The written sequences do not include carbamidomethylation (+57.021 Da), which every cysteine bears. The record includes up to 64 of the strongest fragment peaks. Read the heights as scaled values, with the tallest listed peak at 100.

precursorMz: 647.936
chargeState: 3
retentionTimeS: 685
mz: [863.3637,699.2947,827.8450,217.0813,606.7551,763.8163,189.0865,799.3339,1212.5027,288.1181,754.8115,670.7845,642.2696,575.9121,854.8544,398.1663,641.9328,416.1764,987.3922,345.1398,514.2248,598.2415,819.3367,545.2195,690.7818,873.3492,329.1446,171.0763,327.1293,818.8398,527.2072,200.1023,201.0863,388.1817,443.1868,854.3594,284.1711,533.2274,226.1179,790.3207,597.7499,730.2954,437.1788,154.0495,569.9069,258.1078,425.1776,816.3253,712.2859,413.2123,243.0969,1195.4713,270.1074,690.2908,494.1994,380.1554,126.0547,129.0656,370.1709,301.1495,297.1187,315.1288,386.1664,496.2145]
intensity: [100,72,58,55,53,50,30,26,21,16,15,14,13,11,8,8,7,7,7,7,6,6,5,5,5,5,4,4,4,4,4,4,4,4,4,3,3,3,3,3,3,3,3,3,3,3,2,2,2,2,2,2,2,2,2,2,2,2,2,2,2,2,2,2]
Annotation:
284.17 → y2+ +HK
413.21 → y3+ +E
816.33 → y6+ +CQD
873.35 → y7+ +G
437.18 → y7++
987.39 → y8+ +N
494.20 → y8++
1212.50 → y10+ +PQ
606.76 → y10++
642.27 → y11++ +A
670.78 → y12++ +G
699.29 → y13++ +G
763.82 → y14++ +E
799.33 → y15++ +A
827.85 → y16++ +G
863.36 → y17++ +A
575.91 → y17+++
217.08 → b2+ +SE
288.12 → b3+ +A
345.14 → b4+ +G
416.18 → b5+ +A
545.22 → b6+ +E
730.30 → b9+ +GGA
1195.47 → y10-NH3+
597.75 → y10-H2O++
598.24 → y10-NH3++
690.29 → y13-H2O++
690.78 → y13-NH3++
754.81 → y14-H2O++
818.84 → y16-H2O++
819.34 → y16-NH3++
854.36 → y17-H2O++
854.85 → y17-NH3++
270.11 → b3-H2O+
327.13 → b4-H2O+
398.17 → b5-H2O+
527.21 → b6-H2O+
712.29 → b9-H2O+
189.09 → a2+
388.18 → a5+
641.93 → precursor-H2O+++
129.07 → int AG
200.10 → int AGA
201.09 → int EA
226.12 → int PQ
258.11 → int EAG
315.13 → int GAEG
329.14 → int EAGA
First choice: SEAGAEGGAPQNGCQDEHK
Chance of being right: 99%
Competing matches: none in contention
Modified residues: only the fixed ones | Monoisotopic mass: 1940.7919 Da | Explained intensity: 94% | Precursor neutral mass: 1940.786 Da | Order not fixed by the main ion series: S1-E2, P10-Q11, C14-D16, H18-K19

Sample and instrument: Recorded for this sample: run type: standard. The spectra were recorded with HCD fragmentation. The peptides are synthetic standards.